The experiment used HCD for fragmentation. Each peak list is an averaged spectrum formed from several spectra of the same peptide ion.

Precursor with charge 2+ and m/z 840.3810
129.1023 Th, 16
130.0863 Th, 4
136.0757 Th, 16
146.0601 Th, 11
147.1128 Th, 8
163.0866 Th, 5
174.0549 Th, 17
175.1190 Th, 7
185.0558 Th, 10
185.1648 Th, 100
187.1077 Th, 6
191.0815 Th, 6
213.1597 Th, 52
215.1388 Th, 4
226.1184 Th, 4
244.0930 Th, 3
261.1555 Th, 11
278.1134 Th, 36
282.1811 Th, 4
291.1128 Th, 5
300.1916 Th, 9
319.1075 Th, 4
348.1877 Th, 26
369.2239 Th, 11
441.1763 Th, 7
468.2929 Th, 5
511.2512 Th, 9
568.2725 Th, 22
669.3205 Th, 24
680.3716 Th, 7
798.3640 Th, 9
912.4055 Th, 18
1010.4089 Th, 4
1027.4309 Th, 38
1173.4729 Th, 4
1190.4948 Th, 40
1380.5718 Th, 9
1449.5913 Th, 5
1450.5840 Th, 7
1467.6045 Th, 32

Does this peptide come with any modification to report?
Yes. Reportable: oxidation to kynurenine on W4.

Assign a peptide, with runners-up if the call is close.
{"LVSW[Trp->Kynurenin]YDNETGYSNK": 0.99}

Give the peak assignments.
147.1128: y(1)
261.1555: y(2)
348.1877: y(3)
511.2512: y(4)
568.2725: y(5)
669.3205: y(6)
798.3640: y(7)
912.4055: y(8)
1027.4309: y(9)
1190.4948: y(10)
1380.5718: y(11)
1467.6045: y(12)
213.1597: b(2)
300.1916: b(3)
129.1023: y(1)-H2O
130.0863: y(1)-NH3
1010.4089: y(9)-NH3
1173.4729: y(10)-NH3
1449.5913: y(12)-H2O
1450.5840: y(12)-NH3
282.1811: b(3)-H2O
185.1648: a(2)
187.1077: internal-VS
244.0930: internal-NE
278.1134: internal-SW[Trp->Kynurenin]
441.1763: internal-SW[Trp->Kynurenin]Y
136.0757: Y immonium

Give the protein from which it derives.
Glyceraldehyde-3-phosphate dehydrogenase A (gapA, P0A9B2), residues 308 to 321.

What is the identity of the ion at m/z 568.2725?
m/z 568.2725 is identified as y(5), representing the last 5 residues (GYSNK), charge 1+.

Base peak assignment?
m/z 185.1648 = a(2); the first 2 residues (LV), charge 1+, minus CO.

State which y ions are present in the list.
y1, y2, y3, y4, y5, y6, y7, y8, y9, y10, y11 and y12.